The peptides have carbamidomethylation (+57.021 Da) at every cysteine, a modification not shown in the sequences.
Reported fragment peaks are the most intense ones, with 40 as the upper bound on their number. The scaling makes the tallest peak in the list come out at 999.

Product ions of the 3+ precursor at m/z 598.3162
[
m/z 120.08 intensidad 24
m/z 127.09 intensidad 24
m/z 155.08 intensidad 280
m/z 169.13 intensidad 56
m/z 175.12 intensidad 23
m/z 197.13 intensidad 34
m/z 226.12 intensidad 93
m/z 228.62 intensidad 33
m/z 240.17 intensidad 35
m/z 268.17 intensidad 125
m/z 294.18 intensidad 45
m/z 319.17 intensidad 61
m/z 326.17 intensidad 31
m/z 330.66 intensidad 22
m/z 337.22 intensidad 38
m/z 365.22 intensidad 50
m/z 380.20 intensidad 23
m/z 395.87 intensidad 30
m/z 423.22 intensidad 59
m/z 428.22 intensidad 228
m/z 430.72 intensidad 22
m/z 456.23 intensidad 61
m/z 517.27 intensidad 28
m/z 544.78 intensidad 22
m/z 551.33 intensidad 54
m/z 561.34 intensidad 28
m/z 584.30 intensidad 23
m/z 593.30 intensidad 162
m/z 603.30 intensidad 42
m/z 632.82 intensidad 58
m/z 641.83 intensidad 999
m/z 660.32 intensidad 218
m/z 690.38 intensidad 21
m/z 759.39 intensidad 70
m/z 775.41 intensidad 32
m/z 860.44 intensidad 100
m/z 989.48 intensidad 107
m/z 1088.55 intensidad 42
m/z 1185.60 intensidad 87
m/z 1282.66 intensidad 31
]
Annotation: 120.08 = F immonium | 127.09 = int(PG-CO) | 155.08 = int(PG) | 169.13 = int(VP-CO) | 175.12 = y1 | 197.13 = int(VP) | 226.12 = b3-H2O | 228.62 = y4²⁺ | 268.17 = int(PGL) | 294.18 = int(PPV) | 319.17 = y3 | 326.17 = int(PVE) | 330.66 = y6²⁺ | 365.22 = int(PGLP) | 380.20 = y7²⁺ | 423.22 = int(PPVE) | 430.72 = y8²⁺ | 456.23 = y4 | 517.27 = y15³⁺ | 544.78 = y10²⁺ | 561.34 = int(PGLPPV) | 584.30 = y11-H2O²⁺ | 593.30 = y11²⁺ | 603.30 = y5 | 632.82 = y12-H2O²⁺ | 641.83 = y12²⁺ | 660.32 = y6 | 759.39 = y7 | 775.41 = y15²⁺ | 860.44 = y8 | 989.48 = y9 | 1088.55 = y10 | 1185.60 = y11 | 1282.66 = y12
ID: GSVPGLPPVETVGFHGSR
How sure: confident
Modified residues: none
Calculated monoisotopic mass: 1791.9268 Da
Cleavages seen: 12 of 17
Protein: U5 small nuclear ribonucleoprotein TSSC4 (TSSC4, Q9Y5U2)
Species: Homo sapiens
Observed mass: 1791.927 Da
Order not shown by the fragments: G1-V3, P4-L6, G16-S17

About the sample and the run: Taxon: Homo sapiens. The data were collected using HCD fragmentation.